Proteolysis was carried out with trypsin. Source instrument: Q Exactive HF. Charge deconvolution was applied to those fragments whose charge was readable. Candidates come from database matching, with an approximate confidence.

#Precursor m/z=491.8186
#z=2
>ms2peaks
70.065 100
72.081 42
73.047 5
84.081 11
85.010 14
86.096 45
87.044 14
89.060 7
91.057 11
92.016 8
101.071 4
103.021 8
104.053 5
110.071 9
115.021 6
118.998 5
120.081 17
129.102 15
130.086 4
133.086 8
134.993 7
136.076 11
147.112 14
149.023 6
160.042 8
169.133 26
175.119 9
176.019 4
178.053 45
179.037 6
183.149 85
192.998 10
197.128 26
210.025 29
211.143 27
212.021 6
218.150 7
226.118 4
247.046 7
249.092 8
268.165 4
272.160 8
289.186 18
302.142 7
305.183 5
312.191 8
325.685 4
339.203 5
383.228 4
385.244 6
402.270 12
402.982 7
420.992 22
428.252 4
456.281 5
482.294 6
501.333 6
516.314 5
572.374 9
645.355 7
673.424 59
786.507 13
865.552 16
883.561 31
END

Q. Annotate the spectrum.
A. imm P at 70.065, imm V at 72.081, imm K-NH3 at 84.081, imm L/I at 86.096, y1-H2O at 129.102, y1-NH3 at 130.086, y1 at 147.112, a2 at 169.133, internal PI-CO at 183.149, b2 at 197.128, internal PI at 211.143, y2 at 218.150, y3-NH3 at 272.160, y3 at 289.186, internal PIT at 312.191, internal PITA at 383.228, y4-NH3 at 385.244, y4 at 402.270, b5 at 482.294, y5 at 501.333, y6 at 572.374, y7 at 673.424, y8 at 786.507, y9-H2O at 865.552, y9 at 883.561

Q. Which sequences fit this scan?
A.
* VPITAVIAAK: firm

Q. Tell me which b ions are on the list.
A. b2 and b5.

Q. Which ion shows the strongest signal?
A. m/z 70.065 is due to imm P, that is, the immonium ion of proline.